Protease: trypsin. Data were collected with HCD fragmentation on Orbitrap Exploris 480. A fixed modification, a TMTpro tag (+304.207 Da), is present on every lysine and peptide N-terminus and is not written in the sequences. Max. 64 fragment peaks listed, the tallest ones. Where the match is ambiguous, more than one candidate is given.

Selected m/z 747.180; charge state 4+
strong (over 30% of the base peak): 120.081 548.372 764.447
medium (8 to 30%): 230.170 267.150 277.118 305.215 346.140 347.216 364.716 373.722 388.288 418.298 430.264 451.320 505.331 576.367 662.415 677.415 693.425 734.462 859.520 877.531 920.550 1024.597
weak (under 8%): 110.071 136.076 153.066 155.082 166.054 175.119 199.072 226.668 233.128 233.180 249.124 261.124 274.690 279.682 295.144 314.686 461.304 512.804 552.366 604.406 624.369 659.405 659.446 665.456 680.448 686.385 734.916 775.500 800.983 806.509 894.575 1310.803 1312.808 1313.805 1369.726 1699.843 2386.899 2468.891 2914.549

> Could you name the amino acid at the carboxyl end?
The residue is lysine (K).

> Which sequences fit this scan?
1) ISATSIFFESMPYKLNPK: 99%

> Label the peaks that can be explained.
* 120.081 = imm F
* 548.372 = y2
* 764.447 = b5
* 877.531 = b6
* 418.298 = b1
* 305.215 = tag ion
* 734.462 = y7²⁺
* 451.320 = y1
* 1024.597 = b7
* 677.415 = b4
* 859.520 = b6-H2O
* 576.367 = b3
* 693.425 = int. PYK
* 920.550 = int. PYKLN
* 662.415 = y3
* 267.150 = int. FF-CO
* 505.331 = b2
* 277.118 = int. FE
* 136.076 = imm Y
* 806.509 = int. PYKL
* 274.690 = y2²⁺
* 295.144 = int. FF
* 659.405 = b4-H2O
* 261.124 = int. PY
* 775.500 = y4
* 604.406 = y5²⁺
* 249.124 = int. FE-CO
* 233.128 = int. PY-CO
* 1369.726 = b10-H2O